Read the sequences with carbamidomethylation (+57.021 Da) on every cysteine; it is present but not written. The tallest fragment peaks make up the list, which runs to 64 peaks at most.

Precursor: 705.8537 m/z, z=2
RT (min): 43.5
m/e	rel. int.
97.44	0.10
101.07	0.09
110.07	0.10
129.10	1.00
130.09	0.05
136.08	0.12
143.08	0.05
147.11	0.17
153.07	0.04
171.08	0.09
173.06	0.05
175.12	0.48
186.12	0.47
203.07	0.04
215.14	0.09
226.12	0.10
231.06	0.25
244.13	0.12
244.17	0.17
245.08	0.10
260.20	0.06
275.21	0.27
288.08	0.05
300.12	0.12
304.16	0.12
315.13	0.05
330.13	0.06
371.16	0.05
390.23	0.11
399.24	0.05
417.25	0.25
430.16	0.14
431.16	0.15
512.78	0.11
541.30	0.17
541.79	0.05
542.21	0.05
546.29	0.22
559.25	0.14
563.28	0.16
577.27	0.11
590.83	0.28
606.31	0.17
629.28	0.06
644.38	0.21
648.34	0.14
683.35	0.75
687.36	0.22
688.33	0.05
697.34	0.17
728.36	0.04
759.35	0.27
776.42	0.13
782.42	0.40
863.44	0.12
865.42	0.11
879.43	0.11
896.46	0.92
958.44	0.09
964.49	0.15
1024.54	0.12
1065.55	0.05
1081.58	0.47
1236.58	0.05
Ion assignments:
mz,ion
175.12,y1+
304.16,y2+
417.25,y3+
546.29,y4+
683.35,y5+
782.42,y6+
896.46,y7+
1024.54,y8+
512.78,y8++
1081.58,y9+
541.30,y9++
590.83,y10++
648.34,y11++
231.06,b2+
330.13,b3+
629.28,b6+
728.36,b7+
865.42,b8+
1236.58,b11+
399.24,y3-H2O+
879.43,y7-NH3+
203.07,a2+
697.34,parent-NH3++
186.12,int. GK
110.07,immonium H
Possible identities: {"DDVGKNVHELER": 0.99}
Molecular formula: C58H95N19O22
Monoisotopic mass: 1409.6899 Da
Error: +2.1 ppm
Explained intensity: 53%
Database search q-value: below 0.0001
Protein's organism: Mus musculus
Precursor neutral mass: 1409.693 Da

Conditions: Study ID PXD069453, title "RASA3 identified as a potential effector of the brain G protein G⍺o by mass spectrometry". Taxon: Mus musculus. Conditions of this sample: material: whole brain lysate immunoprecipitate; treatment: anti-Gαo IP, GTPγS; dose: 100 µM nucleotide; extract: gel plug in-gel tryptic digest. Protein cleavage by trypsin. MS instrument: Q Exactive Plus | fragmentation: HCD.